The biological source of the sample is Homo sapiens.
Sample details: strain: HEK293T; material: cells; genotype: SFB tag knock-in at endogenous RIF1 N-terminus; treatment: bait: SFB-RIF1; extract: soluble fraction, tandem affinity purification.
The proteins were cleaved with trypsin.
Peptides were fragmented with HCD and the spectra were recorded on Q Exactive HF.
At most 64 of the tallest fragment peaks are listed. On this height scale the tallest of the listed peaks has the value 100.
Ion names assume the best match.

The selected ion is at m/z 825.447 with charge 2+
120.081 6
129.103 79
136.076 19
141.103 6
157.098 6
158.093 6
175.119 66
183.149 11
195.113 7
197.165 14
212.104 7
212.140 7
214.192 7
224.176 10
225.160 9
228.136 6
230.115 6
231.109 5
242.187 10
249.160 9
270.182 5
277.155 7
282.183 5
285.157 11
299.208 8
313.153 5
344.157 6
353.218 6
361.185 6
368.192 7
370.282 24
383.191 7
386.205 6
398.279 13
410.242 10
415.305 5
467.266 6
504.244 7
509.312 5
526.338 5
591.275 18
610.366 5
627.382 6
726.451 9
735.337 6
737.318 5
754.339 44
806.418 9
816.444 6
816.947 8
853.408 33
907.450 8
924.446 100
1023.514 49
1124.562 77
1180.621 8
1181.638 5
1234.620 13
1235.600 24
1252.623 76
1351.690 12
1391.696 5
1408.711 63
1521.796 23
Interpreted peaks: 129.103: internal-GV-28, 136.076: imm(Y), 157.098: internal-GV, 158.093: y(1)-17, 175.119: y(1), 212.104: internal-QT-18, 214.192: a(2), 224.176: b(2)-18, 225.160: b(2)-17, 228.136: internal-VQ, 230.115: internal-QT, 242.187: b(2), 270.182: internal-LGV, 282.183: b(3)-17, 285.157: internal-GVQ, 299.208: b(3), 344.157: y(3)-17, 361.185: y(3), 370.282: a(4), 386.205: internal-GVQT, 398.279: b(4), 504.244: y(4), 509.312: b(5)-17, 526.338: b(5), 591.275: y(5), 627.382: b(6), 726.451: b(7), 737.318: y(6)-17, 754.339: y(6), 816.444: precursor-18^2+, 816.947: precursor-18^2+ isotope, 853.408: y(7), 924.446: y(8), 1023.514: y(9), 1124.562: y(10), 1234.620: y(11)-18, 1235.600: y(11)-17, 1252.623: y(11), 1351.690: y(12), 1391.696: y(13)-17, 1408.711: y(13), 1521.796: y(14)
Plausible peptides:
* KLGVQTVAVYSE[Methyl]ADR (confidence 90%)
Modifications: methylation on E12
Formula: C72H120N20O24
Calculated monoisotopic mass: 1648.8784 Da
Intensity explained: 85%
Bond coverage: 13 of 14
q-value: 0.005
Source protein: Methylcrotonoyl-CoA carboxylase subunit alpha, mitochondrial (MCCC1, Q96RQ3)
Residues: 70-84
Neutral mass: 1648.879 Da
Order taken from the database: A13-D14